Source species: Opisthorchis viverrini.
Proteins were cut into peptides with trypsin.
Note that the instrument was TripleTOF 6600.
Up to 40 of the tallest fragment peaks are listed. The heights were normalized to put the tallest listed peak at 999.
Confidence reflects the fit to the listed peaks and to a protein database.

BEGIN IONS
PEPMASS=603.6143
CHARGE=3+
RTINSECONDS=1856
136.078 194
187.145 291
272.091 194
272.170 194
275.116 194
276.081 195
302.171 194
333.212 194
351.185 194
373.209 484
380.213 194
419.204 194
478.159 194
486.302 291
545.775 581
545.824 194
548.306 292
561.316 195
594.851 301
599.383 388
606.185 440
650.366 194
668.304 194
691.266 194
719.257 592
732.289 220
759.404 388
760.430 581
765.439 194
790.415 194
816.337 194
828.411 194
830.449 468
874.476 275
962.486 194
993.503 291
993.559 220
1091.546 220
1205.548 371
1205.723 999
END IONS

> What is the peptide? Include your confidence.
DC[Carbamidomethyl]SDQLPYAC[Carbamidomethyl]LITPR, 0.99

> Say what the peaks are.
136.078: immonium Y
272.170: y2
373.209: y3
380.213: y6++
486.302: y4
545.775: y9++
599.383: y5
606.185: b5
691.266: a6
719.257: b6
759.404: y6
816.337: b7
830.449: y7
993.503: y8